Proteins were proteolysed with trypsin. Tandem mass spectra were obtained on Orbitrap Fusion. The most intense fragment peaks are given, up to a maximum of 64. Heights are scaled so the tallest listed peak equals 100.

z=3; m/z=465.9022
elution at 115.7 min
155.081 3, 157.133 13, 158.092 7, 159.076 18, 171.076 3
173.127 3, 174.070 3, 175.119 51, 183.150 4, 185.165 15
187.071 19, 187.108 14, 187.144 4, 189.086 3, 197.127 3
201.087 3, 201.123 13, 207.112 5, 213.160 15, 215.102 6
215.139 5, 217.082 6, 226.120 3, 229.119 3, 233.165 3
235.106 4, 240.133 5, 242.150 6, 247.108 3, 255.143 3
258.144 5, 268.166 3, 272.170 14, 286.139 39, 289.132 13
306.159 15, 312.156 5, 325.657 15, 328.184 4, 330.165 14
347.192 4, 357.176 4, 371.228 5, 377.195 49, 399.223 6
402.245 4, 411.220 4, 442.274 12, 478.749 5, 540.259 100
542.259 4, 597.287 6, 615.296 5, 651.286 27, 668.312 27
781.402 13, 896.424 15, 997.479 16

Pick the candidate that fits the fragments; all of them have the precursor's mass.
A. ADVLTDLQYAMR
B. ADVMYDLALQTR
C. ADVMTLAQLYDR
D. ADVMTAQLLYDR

ADVLTDLQYAMR, choice A. b and y ions matched in the spectrum: 12 for A, 3 for B, 3 for C and 3 for D.

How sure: 99%
Fragment ions: 158.092 [y1-NH3], 159.076 [a2], 175.119 [y1], 185.165 [internal VL-CO], 187.071 [b2], 187.108 [internal DV-CO], 187.144 [internal LT-CO], 189.086 [internal TD-CO], 197.127 [internal LT-H2O], 201.123 [internal DL-CO], 207.112 [internal YA-CO], 213.160 [internal VL], 215.102 [internal DV], 215.139 [internal LT], 217.082 [internal TD], 229.119 [internal DL], 235.106 [internal YA], 242.150 [internal LQ], 258.144 [a3], 286.139 [b3], 289.132 [y2-NH3], 306.159 [y2], 312.156 [internal LTD-H2O], 328.184 [internal DVL], 330.165 [internal LTD], 357.176 [internal DLQ], 371.228 [a4], 377.195 [y3], 399.223 [b4], 540.259 [y4], 597.287 [b6-H2O], 615.296 [b6], 651.286 [y5-NH3], 668.312 [y5], 781.402 [y6], 896.424 [y7], 997.479 [y8]